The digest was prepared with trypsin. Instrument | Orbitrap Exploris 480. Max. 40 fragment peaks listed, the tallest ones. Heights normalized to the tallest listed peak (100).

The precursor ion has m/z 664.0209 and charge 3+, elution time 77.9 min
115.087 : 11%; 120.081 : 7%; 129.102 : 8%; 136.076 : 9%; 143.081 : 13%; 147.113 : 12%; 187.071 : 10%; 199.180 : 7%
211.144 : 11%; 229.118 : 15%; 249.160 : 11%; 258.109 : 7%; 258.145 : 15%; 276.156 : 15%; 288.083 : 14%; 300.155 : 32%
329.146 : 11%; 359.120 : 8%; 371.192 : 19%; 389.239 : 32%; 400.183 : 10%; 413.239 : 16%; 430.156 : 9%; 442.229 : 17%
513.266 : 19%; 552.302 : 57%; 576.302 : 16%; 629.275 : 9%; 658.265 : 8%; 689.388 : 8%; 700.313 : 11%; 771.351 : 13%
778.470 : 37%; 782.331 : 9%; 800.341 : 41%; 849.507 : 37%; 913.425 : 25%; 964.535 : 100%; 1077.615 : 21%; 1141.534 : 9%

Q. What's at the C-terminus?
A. K = lysine.

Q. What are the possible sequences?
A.
- AALDAAN[Deamidated]GDLLDAIIYLEK [95%]

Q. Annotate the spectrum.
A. 115.087 (a(2)), 129.102 (y(1)-18), 136.076 (Y immonium), 143.081 (b(2)), 147.113 (y(1)), 187.071 (int. DA), 229.118 (int. LD), 258.109 (int. DAA), 258.145 (y(2)-18), 276.156 (y(2)), 288.083 (int. N[Deamidated]GD), 300.155 (int. ALD), 359.120 (int. AN[Deamidated]GD), 371.192 (b(4)), 389.239 (y(3)), 413.239 (int. LLDA), 442.229 (b(5)), 513.266 (b(6)), 552.302 (y(4)), 778.470 (y(6)), 782.331 (b(9)-18), 800.341 (b(9)), 849.507 (y(7)), 913.425 (b(10)), 964.535 (y(8)), 1077.615 (y(9)), 1141.534 (b(12))